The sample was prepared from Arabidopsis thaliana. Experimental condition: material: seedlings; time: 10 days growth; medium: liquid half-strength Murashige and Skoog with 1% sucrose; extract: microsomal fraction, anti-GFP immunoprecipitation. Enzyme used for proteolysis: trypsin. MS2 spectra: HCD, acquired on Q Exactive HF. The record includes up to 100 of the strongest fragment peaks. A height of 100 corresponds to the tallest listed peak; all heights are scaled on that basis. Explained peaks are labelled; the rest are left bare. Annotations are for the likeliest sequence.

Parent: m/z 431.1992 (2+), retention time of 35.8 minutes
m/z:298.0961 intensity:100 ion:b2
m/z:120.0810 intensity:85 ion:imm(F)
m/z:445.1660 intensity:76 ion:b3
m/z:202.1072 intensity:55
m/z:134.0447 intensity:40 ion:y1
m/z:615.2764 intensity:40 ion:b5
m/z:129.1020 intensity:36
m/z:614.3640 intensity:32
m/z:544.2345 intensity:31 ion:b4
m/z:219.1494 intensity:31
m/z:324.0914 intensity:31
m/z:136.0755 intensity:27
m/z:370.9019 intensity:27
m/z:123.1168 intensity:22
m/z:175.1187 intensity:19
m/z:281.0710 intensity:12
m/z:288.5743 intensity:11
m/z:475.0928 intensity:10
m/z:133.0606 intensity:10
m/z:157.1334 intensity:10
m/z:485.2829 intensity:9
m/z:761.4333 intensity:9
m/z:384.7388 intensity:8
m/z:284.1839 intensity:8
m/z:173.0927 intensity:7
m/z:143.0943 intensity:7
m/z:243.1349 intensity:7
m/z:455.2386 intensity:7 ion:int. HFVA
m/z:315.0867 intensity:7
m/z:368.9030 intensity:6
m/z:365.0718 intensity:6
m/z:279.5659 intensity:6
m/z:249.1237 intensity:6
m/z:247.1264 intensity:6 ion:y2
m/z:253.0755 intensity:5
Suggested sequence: C[Carbamidomethyl]HFVAID
Est. probability: 0.95
Mods: carbamidomethylation on C1; Explained intensity: 47%; Cleavages seen: 5 of 6; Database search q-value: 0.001; Observed mass: 860.384 Da; Termini: one end was not made by the enzyme